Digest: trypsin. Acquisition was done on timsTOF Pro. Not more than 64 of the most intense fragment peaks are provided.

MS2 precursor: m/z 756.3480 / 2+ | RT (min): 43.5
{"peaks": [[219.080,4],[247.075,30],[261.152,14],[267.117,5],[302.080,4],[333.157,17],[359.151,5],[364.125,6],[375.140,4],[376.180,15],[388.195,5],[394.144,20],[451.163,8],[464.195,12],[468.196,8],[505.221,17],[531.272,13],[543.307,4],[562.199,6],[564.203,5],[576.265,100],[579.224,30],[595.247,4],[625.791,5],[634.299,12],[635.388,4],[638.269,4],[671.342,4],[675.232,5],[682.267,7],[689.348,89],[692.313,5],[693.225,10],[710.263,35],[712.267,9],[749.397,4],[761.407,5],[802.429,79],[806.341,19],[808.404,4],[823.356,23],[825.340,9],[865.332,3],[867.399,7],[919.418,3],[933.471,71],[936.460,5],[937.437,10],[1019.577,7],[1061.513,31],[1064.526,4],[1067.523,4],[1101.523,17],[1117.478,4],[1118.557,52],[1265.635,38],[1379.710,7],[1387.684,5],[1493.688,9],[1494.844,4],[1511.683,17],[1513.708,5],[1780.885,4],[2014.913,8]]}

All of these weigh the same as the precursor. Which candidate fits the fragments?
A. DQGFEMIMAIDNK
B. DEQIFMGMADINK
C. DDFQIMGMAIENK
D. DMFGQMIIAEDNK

D, DMFGQMIIAEDNK. A count of matched b and y ions gives 3 for A, 1 for B, 1 for C and 17 for D.

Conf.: secure, 99%
Peaks accounted for: y5+ (576.265) | y6+ (689.348) | y7+ (802.429) | y8+ (933.471) | y10+ (1118.557) | y11+ (1265.635) | b6+ (710.263) | y9+ (1061.513) | b5+ (579.224) | b2+ (247.075) | b7+ (823.356) | b3+ (394.144) | y10-NH3+ (1101.523) | internal-FGQ (333.157) | precursor+ (1511.683) | y4+ (505.221) | y3+ (376.180) | y2+ (261.152) | y9++ (531.272) | internal-MFGQ (464.195) | b6-NH3+ (693.225) | b4+ (451.163) | a6+ (682.267) | b5-NH3+ (562.199) | y3-NH3+ (359.151) | a2+ (219.080) | y6-H2O+ (671.342) | b8-NH3+ (919.418)